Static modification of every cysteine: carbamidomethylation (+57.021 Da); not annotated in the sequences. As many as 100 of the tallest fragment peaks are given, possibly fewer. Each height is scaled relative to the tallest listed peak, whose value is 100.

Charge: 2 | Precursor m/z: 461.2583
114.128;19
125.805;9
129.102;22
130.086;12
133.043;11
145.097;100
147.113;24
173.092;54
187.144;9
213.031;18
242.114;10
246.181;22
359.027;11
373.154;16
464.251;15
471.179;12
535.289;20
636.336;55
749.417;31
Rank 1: TAITASMVK
Est. probability: 0.99
Modifications: none
Calculated mass: 920.5001 Da
Precursor mass error: +2.1 ppm
Cleavages seen: 6 of 8
Protein match: Elongation factor Ts (tsf, S7WCZ7)
Position in protein: 2-10
Taxon: Acinetobacter junii
Measured neutral mass: 920.502 Da
Fragment ions: a2 = 145.097, y6 = 636.336, b2 = 173.092, y7 = 749.417, y1 = 147.113, y2 = 246.181, y1-H2O = 129.102, y5 = 535.289, y4 = 464.251, y1-NH3 = 130.086

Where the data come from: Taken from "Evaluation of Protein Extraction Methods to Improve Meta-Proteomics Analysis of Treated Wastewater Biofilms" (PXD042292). Lysis at 99 °C in method-specific buffer, TCA precipitation, acetone washes, urea resuspension, FASP trypsin digestion, C18 desalting; nanoLC on PepMap C18 (98 min gradient), Q Exactive HF, DDA top-20 HCD. Digestion: trypsin. Acquired on Q Exactive HF.